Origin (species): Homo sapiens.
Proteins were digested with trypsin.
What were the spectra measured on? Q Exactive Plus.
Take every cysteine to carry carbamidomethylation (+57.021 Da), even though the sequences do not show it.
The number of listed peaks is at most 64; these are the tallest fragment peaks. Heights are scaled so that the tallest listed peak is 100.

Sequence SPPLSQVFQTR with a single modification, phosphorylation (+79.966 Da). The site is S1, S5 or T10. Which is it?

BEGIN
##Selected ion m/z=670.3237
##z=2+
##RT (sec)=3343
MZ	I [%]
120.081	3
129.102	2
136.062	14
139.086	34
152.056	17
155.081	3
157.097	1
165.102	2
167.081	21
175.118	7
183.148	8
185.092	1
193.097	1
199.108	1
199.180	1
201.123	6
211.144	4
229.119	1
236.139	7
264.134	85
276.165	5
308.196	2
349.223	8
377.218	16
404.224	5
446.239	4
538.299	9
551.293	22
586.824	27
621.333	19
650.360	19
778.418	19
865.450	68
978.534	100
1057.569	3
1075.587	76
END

With the modification on S1 there is a fit to y7 at 865.450, y8 at 978.534 and y9 at 1075.587; with it on S5 there is not. Ion(s) y7 at 865.450, y8 at 978.534 and y9 at 1075.587: match for S1, no match for T10. It sits on S1: S(+79.97)PPLSQVFQTR.

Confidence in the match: near certain, 99%
Peak identities: 175.118 is y1, 276.165 is y2, 404.224 is y3, 551.293 is y4, 650.360 is y5, 778.418 is y6, 865.450 is y7, 978.534 is y8, 1075.587 is y9, 538.299 is y9(2+), 586.824 is y10(2+), 1057.569 is y9-H2O, 167.081 is b2-H3PO4, 264.134 is b3-H3PO4, 377.218 is b4-H3PO4, 621.333 is p-H3PO4(2+), 183.148 is int(PL-CO), 201.123 is int(LS), 211.144 is int(PL), 308.196 is int(PPL), 120.081 is imm F